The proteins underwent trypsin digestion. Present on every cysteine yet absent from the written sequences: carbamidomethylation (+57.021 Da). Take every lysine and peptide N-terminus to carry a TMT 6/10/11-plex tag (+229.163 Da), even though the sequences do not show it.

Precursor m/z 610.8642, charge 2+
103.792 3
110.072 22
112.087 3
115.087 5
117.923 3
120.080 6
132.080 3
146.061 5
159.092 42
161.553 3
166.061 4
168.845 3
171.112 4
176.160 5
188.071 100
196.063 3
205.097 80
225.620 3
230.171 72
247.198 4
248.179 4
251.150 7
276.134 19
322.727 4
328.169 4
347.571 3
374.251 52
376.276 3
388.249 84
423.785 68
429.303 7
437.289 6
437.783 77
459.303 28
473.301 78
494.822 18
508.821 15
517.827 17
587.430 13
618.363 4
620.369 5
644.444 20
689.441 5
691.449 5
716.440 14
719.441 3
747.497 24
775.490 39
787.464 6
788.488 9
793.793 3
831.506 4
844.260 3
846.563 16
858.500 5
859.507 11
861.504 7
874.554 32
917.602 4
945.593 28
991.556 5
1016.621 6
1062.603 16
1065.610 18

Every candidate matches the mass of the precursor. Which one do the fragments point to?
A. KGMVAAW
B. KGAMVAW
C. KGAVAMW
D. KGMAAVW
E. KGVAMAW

Candidate A. Ion matches (b and y): 11 for A, 8 for B, 5 for C, 6 for D and 8 for E.

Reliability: 0.98
Fragment matches: Imm-W 159.09, int(VA) 171.11, y(1) 205.10, cleaved tag 230.17, y(2) 276.13, b(4)^2+ 437.78, b(5)^2+ 473.30, b(6)^2+ 508.82, b(1) 587.43, b(2) 644.44, a(3) 747.50, b(3) 775.49, a(4) 846.56, b(4) 874.55, a(5) 917.60, b(5) 945.59, b(6) 1016.62